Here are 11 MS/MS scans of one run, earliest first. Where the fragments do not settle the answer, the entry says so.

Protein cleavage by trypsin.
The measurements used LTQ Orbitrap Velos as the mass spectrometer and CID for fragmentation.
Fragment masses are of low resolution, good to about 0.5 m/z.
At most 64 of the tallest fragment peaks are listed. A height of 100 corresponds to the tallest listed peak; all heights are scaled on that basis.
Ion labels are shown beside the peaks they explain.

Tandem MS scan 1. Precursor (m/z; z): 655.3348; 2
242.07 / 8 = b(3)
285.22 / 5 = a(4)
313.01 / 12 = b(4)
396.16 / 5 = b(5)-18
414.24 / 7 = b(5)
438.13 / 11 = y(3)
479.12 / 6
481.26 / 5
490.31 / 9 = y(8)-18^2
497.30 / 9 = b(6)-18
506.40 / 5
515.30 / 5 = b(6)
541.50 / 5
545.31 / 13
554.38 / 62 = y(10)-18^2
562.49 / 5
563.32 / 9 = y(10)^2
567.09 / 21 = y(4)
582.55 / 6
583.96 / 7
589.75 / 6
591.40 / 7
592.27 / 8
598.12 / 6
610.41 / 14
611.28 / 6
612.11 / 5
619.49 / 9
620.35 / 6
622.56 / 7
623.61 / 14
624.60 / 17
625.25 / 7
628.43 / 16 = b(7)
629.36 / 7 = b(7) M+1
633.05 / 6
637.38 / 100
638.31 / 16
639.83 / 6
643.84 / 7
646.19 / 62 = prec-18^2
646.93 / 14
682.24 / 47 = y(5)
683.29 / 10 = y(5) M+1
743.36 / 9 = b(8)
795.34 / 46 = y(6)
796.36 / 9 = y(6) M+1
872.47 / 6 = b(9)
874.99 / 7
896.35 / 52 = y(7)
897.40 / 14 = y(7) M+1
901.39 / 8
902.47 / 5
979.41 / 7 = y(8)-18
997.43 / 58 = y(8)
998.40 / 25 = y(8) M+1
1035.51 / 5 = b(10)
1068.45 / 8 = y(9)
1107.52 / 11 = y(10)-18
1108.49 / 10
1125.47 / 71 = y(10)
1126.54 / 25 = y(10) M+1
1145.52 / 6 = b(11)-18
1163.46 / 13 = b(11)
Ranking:
  AIGATTLN(deam)EYQK (confidence 99%)

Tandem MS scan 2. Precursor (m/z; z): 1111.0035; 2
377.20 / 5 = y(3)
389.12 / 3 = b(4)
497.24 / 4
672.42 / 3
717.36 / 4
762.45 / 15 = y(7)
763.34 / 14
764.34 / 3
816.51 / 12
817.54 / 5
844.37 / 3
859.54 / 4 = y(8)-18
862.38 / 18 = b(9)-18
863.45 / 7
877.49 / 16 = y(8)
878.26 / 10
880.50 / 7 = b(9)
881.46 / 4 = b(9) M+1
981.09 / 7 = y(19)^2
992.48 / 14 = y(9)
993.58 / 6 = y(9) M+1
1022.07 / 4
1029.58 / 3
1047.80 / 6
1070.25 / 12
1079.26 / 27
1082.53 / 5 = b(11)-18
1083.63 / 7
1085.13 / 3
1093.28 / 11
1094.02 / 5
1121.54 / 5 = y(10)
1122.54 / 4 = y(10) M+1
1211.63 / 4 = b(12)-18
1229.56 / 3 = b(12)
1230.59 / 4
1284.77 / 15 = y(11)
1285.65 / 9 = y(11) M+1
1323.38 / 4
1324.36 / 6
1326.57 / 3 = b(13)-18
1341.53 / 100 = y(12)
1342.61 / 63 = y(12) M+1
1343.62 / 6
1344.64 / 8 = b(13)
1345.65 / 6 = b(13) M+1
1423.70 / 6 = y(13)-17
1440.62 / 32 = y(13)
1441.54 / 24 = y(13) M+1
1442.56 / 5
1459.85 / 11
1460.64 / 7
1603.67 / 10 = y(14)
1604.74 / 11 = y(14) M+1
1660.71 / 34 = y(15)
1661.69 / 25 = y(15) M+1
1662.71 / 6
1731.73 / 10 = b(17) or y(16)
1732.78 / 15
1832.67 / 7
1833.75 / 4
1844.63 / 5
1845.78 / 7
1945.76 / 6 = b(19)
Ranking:
  M(ox)IGATAGYVGYEDN(deam)GNTLTEK (confidence 98%)

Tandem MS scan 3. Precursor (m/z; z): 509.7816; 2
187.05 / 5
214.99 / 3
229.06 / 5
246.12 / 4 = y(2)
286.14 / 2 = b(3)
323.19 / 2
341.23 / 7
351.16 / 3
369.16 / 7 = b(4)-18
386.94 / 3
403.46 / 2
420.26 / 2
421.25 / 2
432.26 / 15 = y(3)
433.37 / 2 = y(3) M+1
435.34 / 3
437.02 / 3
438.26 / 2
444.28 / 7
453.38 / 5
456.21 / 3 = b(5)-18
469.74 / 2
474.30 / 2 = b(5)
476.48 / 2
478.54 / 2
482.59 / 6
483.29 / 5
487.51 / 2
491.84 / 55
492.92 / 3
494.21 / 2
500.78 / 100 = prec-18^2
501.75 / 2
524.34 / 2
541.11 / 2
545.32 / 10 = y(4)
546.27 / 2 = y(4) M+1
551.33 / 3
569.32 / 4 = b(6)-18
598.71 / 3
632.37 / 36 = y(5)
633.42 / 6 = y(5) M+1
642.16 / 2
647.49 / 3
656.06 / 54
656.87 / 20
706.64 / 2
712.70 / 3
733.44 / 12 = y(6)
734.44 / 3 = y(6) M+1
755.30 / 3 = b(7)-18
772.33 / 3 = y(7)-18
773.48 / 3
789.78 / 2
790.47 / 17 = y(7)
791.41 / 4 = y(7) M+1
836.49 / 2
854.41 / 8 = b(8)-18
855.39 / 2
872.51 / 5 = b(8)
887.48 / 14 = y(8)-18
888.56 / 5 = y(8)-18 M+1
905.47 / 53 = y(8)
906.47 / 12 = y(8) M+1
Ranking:
  LN(deam)GTSIWVK (confidence 99%)

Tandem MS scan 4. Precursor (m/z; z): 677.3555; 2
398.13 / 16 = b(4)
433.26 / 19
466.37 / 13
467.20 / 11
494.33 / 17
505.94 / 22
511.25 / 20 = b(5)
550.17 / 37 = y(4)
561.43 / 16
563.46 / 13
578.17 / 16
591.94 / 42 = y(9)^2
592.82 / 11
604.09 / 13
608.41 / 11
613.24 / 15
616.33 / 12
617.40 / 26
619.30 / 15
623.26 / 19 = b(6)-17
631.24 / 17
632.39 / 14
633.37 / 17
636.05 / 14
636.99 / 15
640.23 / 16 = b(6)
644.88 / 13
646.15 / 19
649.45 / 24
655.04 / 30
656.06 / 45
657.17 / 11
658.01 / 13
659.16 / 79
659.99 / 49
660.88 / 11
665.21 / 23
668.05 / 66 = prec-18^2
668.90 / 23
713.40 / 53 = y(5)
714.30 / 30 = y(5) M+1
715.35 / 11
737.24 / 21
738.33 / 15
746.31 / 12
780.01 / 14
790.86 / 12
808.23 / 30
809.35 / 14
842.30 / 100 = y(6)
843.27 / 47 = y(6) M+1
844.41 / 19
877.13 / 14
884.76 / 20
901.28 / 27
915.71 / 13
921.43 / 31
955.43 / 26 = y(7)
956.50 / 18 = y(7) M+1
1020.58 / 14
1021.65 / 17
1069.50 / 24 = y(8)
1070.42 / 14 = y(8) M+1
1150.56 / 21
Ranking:
  LGLNLEYDM(ox)LR with an M+1 precursor (confidence 90%)

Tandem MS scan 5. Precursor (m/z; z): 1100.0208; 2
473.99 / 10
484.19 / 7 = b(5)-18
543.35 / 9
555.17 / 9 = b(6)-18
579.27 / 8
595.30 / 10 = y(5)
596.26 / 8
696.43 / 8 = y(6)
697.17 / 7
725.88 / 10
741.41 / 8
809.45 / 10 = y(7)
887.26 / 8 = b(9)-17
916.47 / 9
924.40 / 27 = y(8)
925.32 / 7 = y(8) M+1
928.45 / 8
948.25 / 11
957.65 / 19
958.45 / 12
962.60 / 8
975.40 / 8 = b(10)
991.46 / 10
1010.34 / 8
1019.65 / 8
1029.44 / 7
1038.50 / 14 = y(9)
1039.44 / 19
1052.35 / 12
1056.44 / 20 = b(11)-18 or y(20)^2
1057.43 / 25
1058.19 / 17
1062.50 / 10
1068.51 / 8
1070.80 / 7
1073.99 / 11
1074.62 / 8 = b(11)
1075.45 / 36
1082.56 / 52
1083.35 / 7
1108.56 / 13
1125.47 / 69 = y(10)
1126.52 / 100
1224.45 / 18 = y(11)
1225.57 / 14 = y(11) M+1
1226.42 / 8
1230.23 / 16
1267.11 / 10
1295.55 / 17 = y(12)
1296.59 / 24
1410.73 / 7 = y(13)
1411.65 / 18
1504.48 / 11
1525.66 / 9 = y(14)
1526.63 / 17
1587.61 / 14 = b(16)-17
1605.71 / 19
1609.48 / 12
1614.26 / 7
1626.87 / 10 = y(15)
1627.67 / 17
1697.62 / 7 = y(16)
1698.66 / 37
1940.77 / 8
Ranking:
  SVTDVATDDAVSNDLTN(deam)GYLK (confidence 90%)

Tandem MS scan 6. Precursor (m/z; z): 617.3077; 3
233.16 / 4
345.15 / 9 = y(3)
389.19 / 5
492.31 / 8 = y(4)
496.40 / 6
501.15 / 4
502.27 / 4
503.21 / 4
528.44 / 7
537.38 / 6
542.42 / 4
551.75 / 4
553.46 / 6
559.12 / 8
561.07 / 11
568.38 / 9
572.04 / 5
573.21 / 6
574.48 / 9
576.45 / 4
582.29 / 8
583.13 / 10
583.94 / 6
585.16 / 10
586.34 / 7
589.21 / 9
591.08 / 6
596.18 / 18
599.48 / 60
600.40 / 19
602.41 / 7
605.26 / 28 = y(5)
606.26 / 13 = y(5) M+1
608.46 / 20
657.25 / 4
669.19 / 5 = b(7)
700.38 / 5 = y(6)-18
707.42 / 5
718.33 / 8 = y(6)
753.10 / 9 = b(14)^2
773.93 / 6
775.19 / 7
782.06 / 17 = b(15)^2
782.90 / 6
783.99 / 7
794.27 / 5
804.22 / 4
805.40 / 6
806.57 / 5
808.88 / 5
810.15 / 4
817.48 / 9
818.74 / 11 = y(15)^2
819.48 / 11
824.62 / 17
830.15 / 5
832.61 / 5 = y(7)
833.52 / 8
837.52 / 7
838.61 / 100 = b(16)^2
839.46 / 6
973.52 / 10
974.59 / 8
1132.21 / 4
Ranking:
  VN(deam)APSAQDSFNILM(ox)GIR (confidence 60%)
  VNAPSAQ(deam)DSFNILM(ox)GIR (confidence 20%)
  VNAPSAQDSFN(deam)ILM(ox)GIR (confidence 5%)
  something unlisted (confidence 15%)
Too few site-determining ions to place the modification firmly.

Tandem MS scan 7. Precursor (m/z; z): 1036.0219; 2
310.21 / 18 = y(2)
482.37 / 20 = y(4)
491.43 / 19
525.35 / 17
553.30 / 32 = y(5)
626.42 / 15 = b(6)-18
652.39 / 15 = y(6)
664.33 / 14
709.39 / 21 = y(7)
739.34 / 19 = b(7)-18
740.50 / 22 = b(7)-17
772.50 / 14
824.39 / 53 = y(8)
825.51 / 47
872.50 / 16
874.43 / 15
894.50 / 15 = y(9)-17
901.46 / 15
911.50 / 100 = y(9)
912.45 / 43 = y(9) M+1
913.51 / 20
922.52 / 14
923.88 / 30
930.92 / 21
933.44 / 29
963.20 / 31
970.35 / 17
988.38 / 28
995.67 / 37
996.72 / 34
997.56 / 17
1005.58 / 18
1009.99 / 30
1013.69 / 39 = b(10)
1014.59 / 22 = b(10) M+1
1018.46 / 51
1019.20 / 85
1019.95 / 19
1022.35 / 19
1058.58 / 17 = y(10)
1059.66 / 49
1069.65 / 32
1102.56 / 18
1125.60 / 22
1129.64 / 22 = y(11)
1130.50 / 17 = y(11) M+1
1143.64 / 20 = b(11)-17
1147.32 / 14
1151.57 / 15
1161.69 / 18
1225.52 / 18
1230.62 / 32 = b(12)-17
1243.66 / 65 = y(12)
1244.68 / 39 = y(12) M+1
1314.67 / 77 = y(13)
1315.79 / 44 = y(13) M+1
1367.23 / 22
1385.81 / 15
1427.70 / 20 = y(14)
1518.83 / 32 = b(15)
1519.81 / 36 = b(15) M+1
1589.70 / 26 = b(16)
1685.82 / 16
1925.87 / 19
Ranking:
  TLTAQELANAFSN(deam)GVATAYK (confidence 98%)

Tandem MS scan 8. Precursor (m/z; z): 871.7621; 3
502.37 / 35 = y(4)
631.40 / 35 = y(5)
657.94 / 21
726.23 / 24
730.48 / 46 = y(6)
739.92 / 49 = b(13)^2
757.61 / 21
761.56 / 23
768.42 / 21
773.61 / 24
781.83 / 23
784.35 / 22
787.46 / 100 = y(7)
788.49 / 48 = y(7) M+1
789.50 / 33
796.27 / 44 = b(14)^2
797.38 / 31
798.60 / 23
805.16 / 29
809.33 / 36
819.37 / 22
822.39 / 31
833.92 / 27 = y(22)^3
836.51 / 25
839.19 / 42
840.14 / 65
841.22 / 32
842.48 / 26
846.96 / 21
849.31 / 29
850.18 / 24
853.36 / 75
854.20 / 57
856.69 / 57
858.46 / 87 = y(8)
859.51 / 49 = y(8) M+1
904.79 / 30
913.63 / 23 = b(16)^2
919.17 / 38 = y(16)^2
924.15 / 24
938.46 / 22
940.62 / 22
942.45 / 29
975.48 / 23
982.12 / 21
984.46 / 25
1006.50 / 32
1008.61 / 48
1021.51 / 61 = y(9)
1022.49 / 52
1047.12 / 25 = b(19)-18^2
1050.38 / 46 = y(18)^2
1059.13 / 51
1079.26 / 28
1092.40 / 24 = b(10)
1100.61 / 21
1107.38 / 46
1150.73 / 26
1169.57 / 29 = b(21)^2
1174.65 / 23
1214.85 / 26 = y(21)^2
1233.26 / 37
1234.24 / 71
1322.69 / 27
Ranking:
  IAESLFDDNSEKELYAGVENLQK with an M+1 precursor (confidence 98%)

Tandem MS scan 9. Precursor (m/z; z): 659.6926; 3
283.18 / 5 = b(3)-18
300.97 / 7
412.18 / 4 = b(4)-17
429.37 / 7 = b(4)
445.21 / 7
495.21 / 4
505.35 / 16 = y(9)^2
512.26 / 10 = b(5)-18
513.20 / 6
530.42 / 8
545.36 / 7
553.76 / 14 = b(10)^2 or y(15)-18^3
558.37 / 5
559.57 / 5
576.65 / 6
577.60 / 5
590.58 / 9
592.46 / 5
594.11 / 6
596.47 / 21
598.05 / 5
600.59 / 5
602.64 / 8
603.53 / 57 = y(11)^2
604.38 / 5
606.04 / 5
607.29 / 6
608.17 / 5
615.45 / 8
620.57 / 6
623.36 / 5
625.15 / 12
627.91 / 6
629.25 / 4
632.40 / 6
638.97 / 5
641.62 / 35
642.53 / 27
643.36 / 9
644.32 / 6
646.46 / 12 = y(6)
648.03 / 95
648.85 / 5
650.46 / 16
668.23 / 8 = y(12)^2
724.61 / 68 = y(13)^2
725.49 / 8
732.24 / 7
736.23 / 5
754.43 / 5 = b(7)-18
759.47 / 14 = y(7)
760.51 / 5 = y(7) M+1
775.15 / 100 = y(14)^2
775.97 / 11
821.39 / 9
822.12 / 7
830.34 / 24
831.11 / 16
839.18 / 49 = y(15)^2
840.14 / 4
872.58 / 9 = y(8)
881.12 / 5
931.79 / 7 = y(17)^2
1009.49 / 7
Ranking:
  N(deam)GQQTIEPVHLLSGILEK (confidence 80%)
  NGQ(deam)QTIEPVHLLSGILEK (confidence 5%)
  NGQ(deam)QTIEPVHLLSGIIEK (confidence 5%)

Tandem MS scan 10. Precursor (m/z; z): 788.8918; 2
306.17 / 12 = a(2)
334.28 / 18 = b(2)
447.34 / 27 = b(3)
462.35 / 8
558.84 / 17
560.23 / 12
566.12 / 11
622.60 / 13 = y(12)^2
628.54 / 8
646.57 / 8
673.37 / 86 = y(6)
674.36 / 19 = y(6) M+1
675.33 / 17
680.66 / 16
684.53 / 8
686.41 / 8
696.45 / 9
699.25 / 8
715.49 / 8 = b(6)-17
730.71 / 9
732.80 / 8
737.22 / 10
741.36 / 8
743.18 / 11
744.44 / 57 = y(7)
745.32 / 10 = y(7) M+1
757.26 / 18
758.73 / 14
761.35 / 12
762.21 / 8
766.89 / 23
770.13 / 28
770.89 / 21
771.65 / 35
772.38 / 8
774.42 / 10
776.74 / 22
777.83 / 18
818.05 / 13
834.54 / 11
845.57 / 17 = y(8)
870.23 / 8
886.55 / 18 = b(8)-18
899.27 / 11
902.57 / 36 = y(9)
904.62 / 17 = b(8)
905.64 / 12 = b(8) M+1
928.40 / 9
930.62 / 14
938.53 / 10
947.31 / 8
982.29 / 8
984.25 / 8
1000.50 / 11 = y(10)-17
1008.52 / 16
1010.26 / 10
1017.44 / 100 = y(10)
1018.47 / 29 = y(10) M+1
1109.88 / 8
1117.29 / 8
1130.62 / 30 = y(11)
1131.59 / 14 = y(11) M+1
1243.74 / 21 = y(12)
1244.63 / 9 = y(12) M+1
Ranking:
  WFLLN(deam)GTAPGQDTR (confidence 99%)

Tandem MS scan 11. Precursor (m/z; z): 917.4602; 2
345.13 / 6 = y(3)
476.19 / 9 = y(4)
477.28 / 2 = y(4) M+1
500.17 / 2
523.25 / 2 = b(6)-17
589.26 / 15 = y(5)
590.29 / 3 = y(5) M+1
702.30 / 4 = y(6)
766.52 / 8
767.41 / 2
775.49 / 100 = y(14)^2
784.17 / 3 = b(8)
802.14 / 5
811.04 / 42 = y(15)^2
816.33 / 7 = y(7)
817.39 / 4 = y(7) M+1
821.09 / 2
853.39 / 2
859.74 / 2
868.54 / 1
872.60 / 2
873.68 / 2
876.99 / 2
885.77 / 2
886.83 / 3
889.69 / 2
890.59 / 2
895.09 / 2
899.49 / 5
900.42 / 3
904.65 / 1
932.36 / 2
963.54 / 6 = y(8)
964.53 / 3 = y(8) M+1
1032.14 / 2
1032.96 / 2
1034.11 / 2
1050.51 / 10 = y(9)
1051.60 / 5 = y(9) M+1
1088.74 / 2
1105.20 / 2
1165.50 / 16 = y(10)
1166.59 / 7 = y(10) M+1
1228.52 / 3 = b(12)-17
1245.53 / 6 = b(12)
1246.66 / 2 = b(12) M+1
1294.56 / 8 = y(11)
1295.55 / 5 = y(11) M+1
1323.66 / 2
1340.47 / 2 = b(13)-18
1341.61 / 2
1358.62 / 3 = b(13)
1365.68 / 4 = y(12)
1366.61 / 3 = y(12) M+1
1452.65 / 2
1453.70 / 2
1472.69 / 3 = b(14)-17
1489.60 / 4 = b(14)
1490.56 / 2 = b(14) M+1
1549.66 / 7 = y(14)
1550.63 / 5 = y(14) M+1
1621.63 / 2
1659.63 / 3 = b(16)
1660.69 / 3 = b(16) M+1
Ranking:
  VNAPSAQ(deam)DSFNILMGIR (confidence 95%)